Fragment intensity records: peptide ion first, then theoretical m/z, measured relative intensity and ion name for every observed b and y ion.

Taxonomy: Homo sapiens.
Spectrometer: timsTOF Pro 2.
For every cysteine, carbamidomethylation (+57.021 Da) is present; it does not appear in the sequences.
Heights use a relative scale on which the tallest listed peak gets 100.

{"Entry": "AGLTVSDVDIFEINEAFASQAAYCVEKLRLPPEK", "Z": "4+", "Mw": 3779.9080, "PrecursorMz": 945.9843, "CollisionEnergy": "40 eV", "data": {"343.198": [79, "b4"], "373.208": [77, "y3"], "442.266": [59, "b5"], "470.261": [42, "y4"], "529.298": [39, "b6"], "644.325": [72, "b7"], "743.393": [61, "b8"], "837.456": [52, "y14^2"], "858.420": [61, "b9"], "901.485": [66, "y15^2"], "945.001": [96, "y16^2"], "971.504": [58, "b10"], "980.520": [77, "y17^2"], "1054.054": [100, "y18^2"], "1089.572": [91, "y19^2"], "1118.573": [41, "b11"], "1154.094": [92, "y20^2"], "1208.736": [58, "y10"], "1211.115": [65, "y21^2"], "1247.615": [17, "b12"], "1267.657": [43, "y22^2"], "1332.178": [74, "y23^2"], "1360.699": [15, "b13"], "1368.767": [63, "y11"], "1405.713": [45, "y24^2"], "1519.768": [30, "y26^2"]}}

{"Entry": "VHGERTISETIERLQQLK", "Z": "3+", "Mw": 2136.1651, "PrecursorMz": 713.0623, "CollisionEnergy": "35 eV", "data": {"260.197": [32, "y2"], "388.255": [45, "y3"], "397.219": [38, "b7^2"], "423.199": [29, "b4"], "440.735": [68, "b8^2"], "457.775": [49, "y7^2"], "505.257": [52, "b9^2"], "514.317": [38, "y8^2"], "516.314": [33, "y4"], "555.781": [39, "b10^2"], "564.840": [40, "y9^2"], "579.300": [57, "b5"], "612.323": [37, "b11^2"], "629.398": [34, "y5"], "729.420": [32, "y12^2"], "754.894": [45, "b13^2"], "793.432": [33, "b7"], "875.466": [61, "b15^2"], "880.464": [31, "b8"], "914.542": [8, "y7"], "922.515": [33, "y15^2"], "939.495": [100, "b16^2"], "951.026": [37, "y16^2"], "996.037": [44, "b17^2"], "1009.506": [20, "b9"], "1019.556": [27, "y17^2"], "1027.626": [34, "y8"], "1110.554": [26, "b10"], "1128.674": [24, "y9"], "1223.638": [24, "b11"]}}

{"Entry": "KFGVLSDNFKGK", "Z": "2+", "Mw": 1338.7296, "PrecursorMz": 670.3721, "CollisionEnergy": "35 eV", "data": {"204.134": [60, "y2"], "276.171": [100, "b2"], "333.192": [58, "b3"], "432.261": [57, "b4"], "545.345": [68, "b5"], "593.341": [35, "y5"], "632.377": [55, "b6"], "708.367": [43, "y6"], "747.404": [35, "b7"], "795.400": [35, "y7"], "861.446": [25, "b8"], "908.484": [23, "y8"], "1007.552": [69, "y9"], "1008.515": [19, "b9"], "1064.573": [34, "y10"], "1136.610": [12, "b10"], "1211.642": [32, "y11"]}}

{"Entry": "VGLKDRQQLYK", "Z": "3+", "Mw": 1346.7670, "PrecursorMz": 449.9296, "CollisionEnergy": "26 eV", "data": {"310.176": [19, "y2"], "335.206": [25, "b6^2"], "418.243": [45, "y6^2"], "423.260": [30, "y3"], "463.264": [36, "b8^2"], "475.756": [35, "y7^2"], "513.303": [35, "b5"], "519.806": [37, "b9^2"], "539.804": [63, "y8^2"], "596.346": [28, "y9^2"], "601.338": [34, "b10^2"], "624.857": [100, "y10^2"], "835.478": [31, "y6"], "950.505": [27, "y7"], "1038.605": [18, "b9"], "1078.600": [10, "y8"]}}

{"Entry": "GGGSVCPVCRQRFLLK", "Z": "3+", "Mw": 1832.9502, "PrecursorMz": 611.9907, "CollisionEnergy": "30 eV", "data": {"259.104": [24, "b4"], "260.197": [23, "y2"], "518.203": [17, "b6"], "520.349": [18, "y4"], "610.358": [23, "y9^2"], "657.811": [35, "b12^2"], "658.885": [100, "y10^2"], "676.450": [17, "y5"], "738.900": [81, "y11^2"], "788.434": [46, "y12^2"], "804.509": [18, "y6"], "831.950": [2, "y13^2"], "844.430": [30, "b15^2"], "860.461": [32, "y14^2"]}}

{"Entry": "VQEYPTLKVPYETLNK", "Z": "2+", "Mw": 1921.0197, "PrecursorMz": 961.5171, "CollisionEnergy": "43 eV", "data": {"261.156": [100, "y2"], "374.240": [61, "y3"], "718.341": [58, "b6"], "864.446": [64, "y7"], "959.520": [34, "b8"], "963.515": [66, "y8"], "1091.609": [96, "y9"], "1155.641": [16, "b10"], "1305.741": [15, "y11"], "1548.794": [25, "b13"]}}

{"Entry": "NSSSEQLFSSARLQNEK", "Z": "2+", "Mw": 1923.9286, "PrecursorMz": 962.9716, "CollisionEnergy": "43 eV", "data": {"390.198": [58, "y3"], "505.189": [90, "b5"], "746.332": [73, "b7"], "787.442": [70, "y6"], "858.479": [100, "y7"], "945.511": [39, "y8"], "1032.543": [62, "y9"], "1292.696": [11, "y11"], "1535.745": [38, "b14"]}}